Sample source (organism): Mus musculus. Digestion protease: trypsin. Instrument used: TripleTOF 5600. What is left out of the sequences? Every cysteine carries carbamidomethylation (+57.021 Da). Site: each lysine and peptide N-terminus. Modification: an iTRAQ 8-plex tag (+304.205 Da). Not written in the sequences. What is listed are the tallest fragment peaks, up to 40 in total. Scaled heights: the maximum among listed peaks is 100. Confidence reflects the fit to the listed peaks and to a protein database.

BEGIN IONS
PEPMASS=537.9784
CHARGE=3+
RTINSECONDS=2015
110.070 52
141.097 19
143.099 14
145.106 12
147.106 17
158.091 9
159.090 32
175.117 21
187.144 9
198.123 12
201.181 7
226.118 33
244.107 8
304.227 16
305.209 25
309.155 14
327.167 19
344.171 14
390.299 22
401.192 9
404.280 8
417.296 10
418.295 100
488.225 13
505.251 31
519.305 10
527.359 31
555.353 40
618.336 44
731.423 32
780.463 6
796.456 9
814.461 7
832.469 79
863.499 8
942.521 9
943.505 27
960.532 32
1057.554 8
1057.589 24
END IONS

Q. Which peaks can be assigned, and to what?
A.
175.117 y1
505.251 y4
618.336 y5
731.423 y6
832.469 y7
960.532 y8
1057.589 y9
418.295 b1
555.353 b2
780.463 b4
158.091 y1-NH3
344.171 y2-NH3
401.192 y3-NH3
488.225 y4-NH3
814.461 y7-H2O
942.521 y8-H2O
943.505 y8-NH3
863.499 b5-H2O
390.299 a1
527.359 a2
198.123 int(PQ-CO)
226.118 int(PQ)
244.107 int(GW)
309.155 int(PQT-H2O)
327.167 int(PQT)
110.070 imm. H
159.090 imm. W

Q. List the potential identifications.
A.
1. IHPQTIISGWR	confident, 99%

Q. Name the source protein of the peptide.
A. T-complex protein 1 subunit beta (Cct2, P80314), residues 121 to 131.

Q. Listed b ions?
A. b1, b2 and b4.

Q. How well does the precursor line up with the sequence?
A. Calculation gives m/z 537.9806, hence an error of -4.1 ppm.

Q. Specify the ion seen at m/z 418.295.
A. What appears at m/z 418.295 is b1, namely the first residue (I), charge 1+.